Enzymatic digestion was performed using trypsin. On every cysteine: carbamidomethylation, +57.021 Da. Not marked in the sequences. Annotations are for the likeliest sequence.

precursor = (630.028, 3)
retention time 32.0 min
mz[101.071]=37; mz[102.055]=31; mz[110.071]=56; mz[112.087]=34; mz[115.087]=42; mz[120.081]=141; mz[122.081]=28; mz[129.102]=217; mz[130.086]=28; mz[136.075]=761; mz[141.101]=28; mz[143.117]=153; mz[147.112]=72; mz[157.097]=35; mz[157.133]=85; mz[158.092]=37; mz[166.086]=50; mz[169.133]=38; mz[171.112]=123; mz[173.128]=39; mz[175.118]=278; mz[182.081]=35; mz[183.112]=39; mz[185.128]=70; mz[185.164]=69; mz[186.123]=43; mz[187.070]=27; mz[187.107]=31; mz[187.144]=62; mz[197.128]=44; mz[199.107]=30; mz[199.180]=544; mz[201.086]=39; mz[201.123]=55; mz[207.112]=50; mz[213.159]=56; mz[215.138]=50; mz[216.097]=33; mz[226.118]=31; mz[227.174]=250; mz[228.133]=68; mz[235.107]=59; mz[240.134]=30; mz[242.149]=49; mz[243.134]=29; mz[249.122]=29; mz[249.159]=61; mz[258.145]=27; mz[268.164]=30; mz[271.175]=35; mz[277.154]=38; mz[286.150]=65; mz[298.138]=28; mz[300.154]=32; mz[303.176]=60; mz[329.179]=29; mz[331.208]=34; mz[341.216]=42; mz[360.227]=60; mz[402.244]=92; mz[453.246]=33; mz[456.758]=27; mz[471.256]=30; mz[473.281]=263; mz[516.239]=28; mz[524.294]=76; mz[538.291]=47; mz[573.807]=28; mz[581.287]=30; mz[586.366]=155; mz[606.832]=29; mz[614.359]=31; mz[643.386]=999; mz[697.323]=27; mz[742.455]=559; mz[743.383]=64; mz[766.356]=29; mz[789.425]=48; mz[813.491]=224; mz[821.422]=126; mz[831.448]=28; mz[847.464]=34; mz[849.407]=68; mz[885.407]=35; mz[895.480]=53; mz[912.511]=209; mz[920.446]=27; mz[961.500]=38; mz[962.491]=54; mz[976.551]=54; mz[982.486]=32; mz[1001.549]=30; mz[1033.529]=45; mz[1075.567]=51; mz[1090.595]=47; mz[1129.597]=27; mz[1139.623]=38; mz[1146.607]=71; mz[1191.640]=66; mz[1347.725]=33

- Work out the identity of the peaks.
  175.118	y1 +R
303.176	y2 +Q
402.244	y3 +V
473.281	y4 +A
586.366	y5 +L
643.386	y6 +G
742.455	y7 +V
813.491	y8 +A
976.551	y9 +Y
1090.595	y10 +N
1191.640	y11 +T
1347.725	y13 +GV
831.448	y16²⁺ +EGK
227.174	b2 +II
912.511	b9
456.758	b9²⁺
1075.567	b10 +Y
538.291	b10²⁺
1146.607	b11 +A
573.807	b11²⁺
158.092	y1-NH3
286.150	y2-NH3
895.480	b9-NH3
199.180	a2
129.102	int GV-CO
143.117	int AV-CO
157.097	int GV
157.133	int LA-CO
171.112	int AV
173.128	int VT-CO
183.112	int VT-H2O
185.128	int LA
186.123	int GK
187.070	int EG
201.123	int VT
207.112	int YA-CO
215.138	int IE-CO
216.097	int TN
228.133	int VQ
235.107	int YA
240.134	int GVT-H2O
242.149	int GLA
243.134	int IE
258.145	int GVT
300.154	int IEG
341.216	int AVGL
101.071	imm(Q)
102.055	imm(E)
112.087	imm(R-NH3)
136.075	imm(Y)

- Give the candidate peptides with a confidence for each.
    IIEGKGVTNYAVGLAVQR [0.99]

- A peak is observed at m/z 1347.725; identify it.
  m/z 1347.725 = y13; the last 13 residues (GVTNYAVGLAVQR), charge 1+.

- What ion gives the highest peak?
  m/z 643.386 is assigned as y6, that is, the last 6 residues (GLAVQR), charge 1+.

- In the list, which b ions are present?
  b2, b9, b10 and b11.

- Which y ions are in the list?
  y1, y2, y3, y4, y5, y6, y7, y8, y9, y10, y11, y13 and y16.